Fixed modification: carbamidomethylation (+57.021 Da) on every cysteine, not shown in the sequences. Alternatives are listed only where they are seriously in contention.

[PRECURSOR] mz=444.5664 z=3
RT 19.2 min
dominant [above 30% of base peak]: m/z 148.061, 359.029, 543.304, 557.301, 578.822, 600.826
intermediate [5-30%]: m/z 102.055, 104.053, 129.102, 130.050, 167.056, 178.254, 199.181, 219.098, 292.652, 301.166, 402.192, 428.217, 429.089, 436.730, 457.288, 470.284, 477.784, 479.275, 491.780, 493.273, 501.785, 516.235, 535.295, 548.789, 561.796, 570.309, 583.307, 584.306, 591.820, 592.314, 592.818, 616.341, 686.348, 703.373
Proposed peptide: MNRNISRLQAE 0.99
Mods: none
Molecular formula: C53H94N20O18S
Calculated mass: 1330.6776 Da
Explained intensity: 55%
Backbone bonds with an ion: 9 of 10
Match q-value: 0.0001
Species: Homo sapiens
Residues the ladder does not order: N2-R3
Fragment assignments: 148.06 y1+; 219.10 y2+; 616.34 y5+; 703.37 y6+; 600.83 y10++; 402.19 b3+; 516.24 b4+; 436.73 b7++; 493.27 b8++; 557.30 b9++; 592.82 b10++; 130.05 y1-H2O+; 686.35 y6-NH3+; 535.30 y9-NH3++; 591.82 y10-H2O++; 592.31 y10-NH3++; 428.22 b7-NH3++; 548.79 b9-NH3++; 584.31 b10-NH3++; 102.06 imm. E; 104.05 imm. M

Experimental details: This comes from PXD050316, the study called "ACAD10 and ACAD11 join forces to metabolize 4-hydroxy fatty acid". Organism(s): Homo sapiens. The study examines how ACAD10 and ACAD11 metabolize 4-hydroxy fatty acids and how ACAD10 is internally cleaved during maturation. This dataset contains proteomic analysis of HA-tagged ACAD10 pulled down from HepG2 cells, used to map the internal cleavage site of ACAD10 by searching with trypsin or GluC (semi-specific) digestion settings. Peptides were produced with Glu-C as the protease. Acquisition details: instrument Orbitrap Fusion Lumos, fragmentation HCD.